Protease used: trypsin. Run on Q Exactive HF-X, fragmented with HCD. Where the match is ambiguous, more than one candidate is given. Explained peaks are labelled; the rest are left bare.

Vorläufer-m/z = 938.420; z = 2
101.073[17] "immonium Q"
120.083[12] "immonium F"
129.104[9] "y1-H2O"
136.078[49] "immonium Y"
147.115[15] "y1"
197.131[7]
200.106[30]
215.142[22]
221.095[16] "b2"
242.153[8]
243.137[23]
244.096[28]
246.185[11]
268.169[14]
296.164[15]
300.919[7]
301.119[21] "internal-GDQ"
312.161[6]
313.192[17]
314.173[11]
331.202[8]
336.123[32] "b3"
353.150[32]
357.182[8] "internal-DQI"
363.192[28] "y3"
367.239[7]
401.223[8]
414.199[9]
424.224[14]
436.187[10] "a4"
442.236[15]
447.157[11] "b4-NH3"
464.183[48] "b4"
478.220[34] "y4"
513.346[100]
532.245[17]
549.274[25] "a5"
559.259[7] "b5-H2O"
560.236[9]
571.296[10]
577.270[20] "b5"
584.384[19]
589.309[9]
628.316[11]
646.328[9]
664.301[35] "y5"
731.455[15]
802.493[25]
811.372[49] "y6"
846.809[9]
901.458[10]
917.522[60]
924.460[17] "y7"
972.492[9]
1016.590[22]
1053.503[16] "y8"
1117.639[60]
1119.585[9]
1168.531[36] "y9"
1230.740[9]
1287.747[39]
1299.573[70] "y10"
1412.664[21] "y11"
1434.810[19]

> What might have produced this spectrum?
  YGDQIMDEIFWDSEK (99%)

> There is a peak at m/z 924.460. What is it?
It is y7 at m/z 924.460: the last 7 residues (IFWDSEK), charge 1+.